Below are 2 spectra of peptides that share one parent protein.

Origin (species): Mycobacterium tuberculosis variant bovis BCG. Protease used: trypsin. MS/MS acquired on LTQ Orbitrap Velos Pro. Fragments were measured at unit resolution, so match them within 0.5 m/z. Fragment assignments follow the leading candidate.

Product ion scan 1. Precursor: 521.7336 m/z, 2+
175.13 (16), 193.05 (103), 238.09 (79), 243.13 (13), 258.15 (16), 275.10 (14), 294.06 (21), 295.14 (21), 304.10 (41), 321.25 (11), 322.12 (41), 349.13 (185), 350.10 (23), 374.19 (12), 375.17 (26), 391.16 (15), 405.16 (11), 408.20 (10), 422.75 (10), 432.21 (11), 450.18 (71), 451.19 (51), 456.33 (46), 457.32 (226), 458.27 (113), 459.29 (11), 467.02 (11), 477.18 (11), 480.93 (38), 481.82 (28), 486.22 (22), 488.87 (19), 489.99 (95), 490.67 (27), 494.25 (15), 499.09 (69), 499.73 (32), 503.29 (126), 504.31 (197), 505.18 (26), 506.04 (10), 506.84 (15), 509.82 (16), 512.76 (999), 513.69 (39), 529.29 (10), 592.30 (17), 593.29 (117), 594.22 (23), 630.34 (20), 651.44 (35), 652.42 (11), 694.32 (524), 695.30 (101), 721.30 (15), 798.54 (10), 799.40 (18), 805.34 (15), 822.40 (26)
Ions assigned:
193.05  a1
304.10  y2-H2O
322.12  y2
349.13  b2
350.10  b2 M+1
450.18  b3
451.19  y3
503.29  b4-H2O
504.31  y4-H2O or b4-NH3
512.76  precursor-H2O++
593.29  y5
594.22  y5 M+1
694.32  y6
695.30  y6 M+1
822.40  y7
Suggested sequence: (+57.02)-YQTAAEM(+15.99)R [90%]

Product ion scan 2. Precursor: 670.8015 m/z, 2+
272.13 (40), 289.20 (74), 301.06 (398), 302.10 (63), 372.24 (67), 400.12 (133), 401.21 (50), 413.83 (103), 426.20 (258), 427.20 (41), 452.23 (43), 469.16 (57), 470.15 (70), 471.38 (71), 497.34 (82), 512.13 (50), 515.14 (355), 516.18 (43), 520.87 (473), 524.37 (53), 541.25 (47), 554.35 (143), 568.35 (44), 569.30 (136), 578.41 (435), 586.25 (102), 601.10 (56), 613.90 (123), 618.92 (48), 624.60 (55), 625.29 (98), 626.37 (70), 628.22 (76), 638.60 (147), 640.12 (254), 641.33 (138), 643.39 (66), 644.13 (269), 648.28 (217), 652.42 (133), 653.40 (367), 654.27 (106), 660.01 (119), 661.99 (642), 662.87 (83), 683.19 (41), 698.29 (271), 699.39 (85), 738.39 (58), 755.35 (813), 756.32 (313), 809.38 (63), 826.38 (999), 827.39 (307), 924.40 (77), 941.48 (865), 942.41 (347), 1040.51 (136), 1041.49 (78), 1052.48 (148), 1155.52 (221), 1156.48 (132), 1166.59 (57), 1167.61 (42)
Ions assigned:
272.13  y2-NH3
289.20  y2
301.06  b3
372.24  a4
400.12  b4
401.21  b4 M+1
413.83  y8++
426.20  y3
427.20  y3 M+1
471.38  y9++
497.34  b5-H2O
515.14  b5
516.18  b5 M+1
520.87  y10++
554.35  y4
568.35  b6-H2O
578.41  y11++
586.25  b6
613.90  y12++
625.29  b7-H2O
641.33  y5
643.39  b7
661.99  precursor-H2O++
698.29  y6
699.39  y6 M+1
738.39  y7-NH3
755.35  y7
756.32  y7 M+1
809.38  y8-NH3
826.38  y8
827.39  y8 M+1
924.40  y9-NH3
941.48  y9
942.41  y9 M+1
1040.51  y10
1041.49  y10 M+1
1052.48  b11
1155.52  y11
1156.48  y11 M+1
1166.59  b12
1167.61  b12 M+1
Suggested sequence: (+57.02)-GADVDAGGSQHNR [85%]

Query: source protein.
Serine/threonine-protein kinase PknB (pknB, P9WI81).

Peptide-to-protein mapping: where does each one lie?
YQTAAEMR (263-270), GADVDAGGSQHNR (590-602).

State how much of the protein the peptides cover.
In residues: 21 of 626, or 3%.